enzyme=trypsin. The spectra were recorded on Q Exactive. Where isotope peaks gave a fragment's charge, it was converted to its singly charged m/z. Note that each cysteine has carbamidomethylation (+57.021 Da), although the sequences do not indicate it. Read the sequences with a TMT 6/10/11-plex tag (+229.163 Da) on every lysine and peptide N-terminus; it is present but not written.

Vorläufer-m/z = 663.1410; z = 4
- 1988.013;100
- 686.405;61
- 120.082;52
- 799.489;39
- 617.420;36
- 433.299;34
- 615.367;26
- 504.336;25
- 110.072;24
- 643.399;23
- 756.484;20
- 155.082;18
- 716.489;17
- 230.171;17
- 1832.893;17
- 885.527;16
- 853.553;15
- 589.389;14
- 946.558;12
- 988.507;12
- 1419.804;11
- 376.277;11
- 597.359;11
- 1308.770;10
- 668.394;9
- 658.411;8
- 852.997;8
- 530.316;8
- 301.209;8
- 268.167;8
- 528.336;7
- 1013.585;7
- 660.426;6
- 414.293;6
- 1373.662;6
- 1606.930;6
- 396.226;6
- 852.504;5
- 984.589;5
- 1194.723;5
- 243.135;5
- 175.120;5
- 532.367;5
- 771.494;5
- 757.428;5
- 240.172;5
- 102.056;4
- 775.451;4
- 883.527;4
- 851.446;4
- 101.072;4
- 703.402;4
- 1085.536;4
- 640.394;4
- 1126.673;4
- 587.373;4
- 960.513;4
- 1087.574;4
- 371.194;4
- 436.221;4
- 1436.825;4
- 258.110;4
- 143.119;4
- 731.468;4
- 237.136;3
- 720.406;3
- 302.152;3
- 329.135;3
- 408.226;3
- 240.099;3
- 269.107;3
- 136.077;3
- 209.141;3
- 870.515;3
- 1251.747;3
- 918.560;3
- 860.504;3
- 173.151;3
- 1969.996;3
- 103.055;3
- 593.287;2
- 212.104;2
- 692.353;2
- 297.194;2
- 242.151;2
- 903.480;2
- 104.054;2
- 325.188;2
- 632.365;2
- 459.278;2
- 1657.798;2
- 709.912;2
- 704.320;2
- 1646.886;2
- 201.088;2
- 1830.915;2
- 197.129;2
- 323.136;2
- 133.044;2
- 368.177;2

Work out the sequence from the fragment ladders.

The precursor at m/z 663.1410, charge 4+, has a neutral mass of 2648.535 Da.

y ladder, starting at 19.018 for water plus a proton, read from the C-terminus:
y1 376.277: +357.259 = K(+229.16)
y2 433.299: +57.022 = G
y3 504.336: +71.037 = A
y4 617.420: +113.084 = L/I
y5 716.489: +99.069 = V
y6 853.553: +137.064 = H
y7 984.589: +131.036 = M
y9 1194.723: +210.134 = a gap that fits L/I + P (order open)
y10 1251.747: +57.024 = G
y11 1308.770: +57.023 = G
y12 1436.825: +128.055 = Q
y14 1606.930: +170.105 = a gap that fits A + V, or G + L/I (order open)
Last y ion to MH+: 1042.61 = an open gap

b-ion series, N-terminus onward, starting at 1.007 (a proton):
b1 301.209: +300.202 = A with the terminal +229.16
b2 414.293: +113.084 = L/I
b3 528.336: +114.043 = N
b4 615.367: +87.031 = S
b5 686.405: +71.038 = A
b6 799.489: +113.084 = L/I
b7 946.558: +147.069 = F

Across the two ladders, b 946.558 to the complement of y 1606.930: 97.06 = P

Putting the steps together: ALNSALFP[gap 170.105]QGG[gap 210.134]MHVLAGK. This is not a full sequence. Each L may be isoleucine.

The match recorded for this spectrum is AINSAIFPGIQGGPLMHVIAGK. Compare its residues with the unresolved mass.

GI accounts for the 170.105 gap (calc. 170.106).
PL accounts for the 210.134 gap (calc. 210.137).
Total: 2648.524 Da calculated, 2648.535 Da from the precursor.

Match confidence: 0.99
Labelled peaks: 101.072 Q immonium | 104.054 M immonium | 110.072 H immonium | 120.082 F immonium | 155.082 internal PG | 209.141 internal HV-28 | 212.104 internal GGP | 230.171 tag ion | 237.136 internal HV | 242.151 internal IQ | 268.167 internal PGI | 269.107 internal MH | 301.209 b(1) | 302.152 internal FPG | 325.188 internal GGPL | 368.177 internal MHV | 376.277 y(1) | 396.226 internal PGIQ | 414.293 b(2) | 433.299 y(2) | 504.336 y(3) | 528.336 b(3) | 587.373 a(4) | 597.359 b(4)-18 | 615.367 b(4) | 617.420 y(4) | 658.411 a(5) | 668.394 b(5)-18 | 686.405 b(5) | 716.489 y(5) | 771.494 a(6) | 799.489 b(6) | 852.504 y(15)(2+) | 852.997 y(15)(2+) 13C | 853.553 y(6) | 918.560 a(7) | 946.558 b(7) | 984.589 y(7) | 1194.723 y(9) | 1251.747 y(10) | 1308.770 y(11) | 1419.804 y(12)-17 | 1436.825 y(12) | 1606.930 y(14)